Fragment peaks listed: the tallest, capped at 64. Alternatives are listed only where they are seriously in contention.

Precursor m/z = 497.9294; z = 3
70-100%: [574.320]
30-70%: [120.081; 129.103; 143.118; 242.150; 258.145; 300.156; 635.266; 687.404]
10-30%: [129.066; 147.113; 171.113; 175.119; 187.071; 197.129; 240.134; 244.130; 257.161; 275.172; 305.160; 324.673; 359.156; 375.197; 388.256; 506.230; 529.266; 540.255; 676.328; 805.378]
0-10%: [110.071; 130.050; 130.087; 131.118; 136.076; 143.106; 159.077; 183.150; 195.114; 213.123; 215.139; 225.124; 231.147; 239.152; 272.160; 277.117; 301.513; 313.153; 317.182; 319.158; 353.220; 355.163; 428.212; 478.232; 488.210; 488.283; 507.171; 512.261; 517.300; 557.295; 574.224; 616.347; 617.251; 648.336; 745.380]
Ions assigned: y5+ 574.320; y1-H2O+ 129.103; immonium F 120.081; a2+ 143.118; y6+ 687.404; y2-NH3+ 258.145; EIG internal 300.156; LQ internal 242.150; GE internal 187.071; y3+ 388.256; b2+ 171.113; y2-H2O+ 257.161; b7+ 805.378; y2+ 275.172; b5+ 529.266; y1+ 147.113; b6+ 676.328; KD internal 244.130; KDD internal 359.156; GE-CO internal 159.077; y4+ 517.300; DDFE internal 507.171; y1-NH3+ 130.087; y5-NH3+ 557.295; GELQ internal 428.212; a6+ 648.336; FE internal 277.117
Match: AVKDDFEIGELQK
ID confidence: almost certain
Modified residues: none
Elemental formula: C66H106N16O23
Mass error: +3.1 ppm
Matched intensity: 67%
Observed mass: 1490.766 Da
Order not shown by the fragments: A1-V2, K3-D5

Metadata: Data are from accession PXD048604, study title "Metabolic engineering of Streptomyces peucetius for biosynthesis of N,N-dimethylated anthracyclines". Sampled organism(s): Streptomyces peucetius subsp. caesius. The enzyme used for digestion was trypsin. MS instrument: Q Exactive HF | fragmentation: HCD.